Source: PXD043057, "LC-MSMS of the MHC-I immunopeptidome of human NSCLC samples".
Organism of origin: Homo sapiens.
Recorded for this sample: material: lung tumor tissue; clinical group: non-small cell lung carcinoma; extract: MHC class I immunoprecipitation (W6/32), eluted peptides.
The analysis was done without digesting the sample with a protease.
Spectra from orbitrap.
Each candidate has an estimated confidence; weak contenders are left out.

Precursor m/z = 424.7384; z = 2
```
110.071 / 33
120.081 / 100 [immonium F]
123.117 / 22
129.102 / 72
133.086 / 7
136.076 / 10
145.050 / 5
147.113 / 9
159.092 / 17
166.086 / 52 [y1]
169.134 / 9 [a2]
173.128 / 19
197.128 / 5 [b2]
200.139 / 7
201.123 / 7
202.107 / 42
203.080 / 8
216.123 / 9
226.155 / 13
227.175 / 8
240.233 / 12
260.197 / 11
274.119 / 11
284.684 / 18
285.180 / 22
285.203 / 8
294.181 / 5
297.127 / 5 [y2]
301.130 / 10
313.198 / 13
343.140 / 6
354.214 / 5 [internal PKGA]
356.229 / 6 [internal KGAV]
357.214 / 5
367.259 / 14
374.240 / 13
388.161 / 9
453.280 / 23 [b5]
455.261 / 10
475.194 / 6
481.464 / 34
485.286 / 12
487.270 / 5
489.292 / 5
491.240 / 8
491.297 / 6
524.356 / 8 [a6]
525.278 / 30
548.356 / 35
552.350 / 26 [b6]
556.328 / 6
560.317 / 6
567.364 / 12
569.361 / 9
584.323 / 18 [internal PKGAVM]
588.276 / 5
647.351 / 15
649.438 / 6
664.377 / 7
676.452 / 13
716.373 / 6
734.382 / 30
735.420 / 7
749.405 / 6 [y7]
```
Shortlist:
  VPKGAVMF - very high
Modified residues: none
Formula: C40H65N9O9S
Monoisotopic mass: 847.4626 Da
Share of listed intensity explained: 27%
Protein match: Krueppel-like factor 10 (KLF10, Q13118)
Measured neutral mass: 847.462 Da